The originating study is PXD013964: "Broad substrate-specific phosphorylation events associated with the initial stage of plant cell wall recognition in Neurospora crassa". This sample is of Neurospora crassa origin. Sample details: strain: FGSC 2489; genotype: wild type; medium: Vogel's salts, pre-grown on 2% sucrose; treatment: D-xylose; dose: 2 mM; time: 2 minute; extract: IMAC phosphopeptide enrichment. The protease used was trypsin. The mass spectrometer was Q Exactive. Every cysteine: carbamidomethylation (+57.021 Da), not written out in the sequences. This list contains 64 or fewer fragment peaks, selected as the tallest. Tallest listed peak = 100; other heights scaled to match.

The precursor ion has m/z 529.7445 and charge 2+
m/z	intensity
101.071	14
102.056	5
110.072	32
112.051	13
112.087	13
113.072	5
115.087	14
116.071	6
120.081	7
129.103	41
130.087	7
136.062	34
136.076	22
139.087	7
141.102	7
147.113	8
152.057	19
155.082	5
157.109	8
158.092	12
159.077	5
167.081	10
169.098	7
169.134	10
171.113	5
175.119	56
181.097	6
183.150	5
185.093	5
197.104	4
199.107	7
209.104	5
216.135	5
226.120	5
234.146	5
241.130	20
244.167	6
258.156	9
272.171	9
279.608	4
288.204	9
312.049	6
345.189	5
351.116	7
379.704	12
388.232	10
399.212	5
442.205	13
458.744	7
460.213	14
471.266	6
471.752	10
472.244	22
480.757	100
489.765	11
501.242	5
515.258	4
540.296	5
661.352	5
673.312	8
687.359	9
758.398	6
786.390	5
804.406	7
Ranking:
1. RT(+79.97)GSMGTLR, 30%
2. RTGSMGT(+79.97)LR, 30%
3. RTGS(+79.97)MGTLR, 30%
Too few site-determining ions to place the modification firmly.
Species: Neurospora crassa | Measured neutral mass: 1057.474 Da
Explained peaks for the leading candidate: 480.757 = p-98^2+, 175.119 = y1, 112.087 = immonium R-17, 158.092 = y1-17, 288.204 = y2, 673.312 = b7-98, 157.109 = y1-18, 804.406 = y8-98, 786.390 = b8-98